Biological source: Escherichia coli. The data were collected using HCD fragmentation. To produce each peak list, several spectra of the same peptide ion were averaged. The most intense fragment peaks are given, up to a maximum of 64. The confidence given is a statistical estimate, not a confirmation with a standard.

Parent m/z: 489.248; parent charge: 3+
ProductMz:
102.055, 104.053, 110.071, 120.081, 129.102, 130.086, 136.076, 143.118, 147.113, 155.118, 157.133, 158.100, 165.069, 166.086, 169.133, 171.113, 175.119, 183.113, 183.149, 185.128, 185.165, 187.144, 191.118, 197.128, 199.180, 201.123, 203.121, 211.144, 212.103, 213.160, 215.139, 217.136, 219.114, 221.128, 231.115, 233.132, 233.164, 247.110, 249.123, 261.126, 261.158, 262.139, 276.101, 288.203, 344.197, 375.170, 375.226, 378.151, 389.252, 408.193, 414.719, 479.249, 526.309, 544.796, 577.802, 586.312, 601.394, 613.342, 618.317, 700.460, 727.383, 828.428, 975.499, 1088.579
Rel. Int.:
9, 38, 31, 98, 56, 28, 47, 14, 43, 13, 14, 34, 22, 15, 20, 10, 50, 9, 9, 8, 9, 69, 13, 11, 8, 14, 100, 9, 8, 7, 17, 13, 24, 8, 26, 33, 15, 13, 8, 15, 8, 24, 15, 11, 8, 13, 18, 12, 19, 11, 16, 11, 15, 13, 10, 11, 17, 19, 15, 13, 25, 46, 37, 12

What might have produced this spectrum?
  MVM(ox)LFTNSHTIR	0.90
  M(ox)VMLFTNSHTIR	0.10

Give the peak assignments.
104.053: imm. M, 110.071: imm. H, 120.081: imm. F, 175.119: y1, 187.144: int. TI-CO, 197.128: int. TI-H2O, 203.121: a2, 215.139: int. TI, 219.114: int. VM(ox)-CO, 221.128: int. FT-CO, 231.115: b2, 233.132: int. M(ox)L-CO, 233.164: int. LF-CO, 247.110: int. VM(ox), 249.123: int. FT, 261.126: int. M(ox)L, 261.158: int. LF, 288.203: y2, 378.151: b3, 389.252: y3, 408.193: int. M(ox)LF, 414.719: y7++, 479.249: y8-H2O++, 526.309: y4, 544.796: y9++, 586.312: y10-CH4SO++, 613.342: y5, 618.317: y10++, 727.383: y6, 828.428: y7, 975.499: y8, 1088.579: y9

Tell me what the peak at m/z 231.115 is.
The m/z 231.115 peak is b2, meaning the first 2 residues (MV), charge 1+.

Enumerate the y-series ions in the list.
y1, y2, y3, y4, y5, y6, y7, y8, y9 and y10.

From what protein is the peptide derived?
Lysine--tRNA ligase (lysS, P0A8N3), residues 482 to 493.

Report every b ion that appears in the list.
b2 and b3.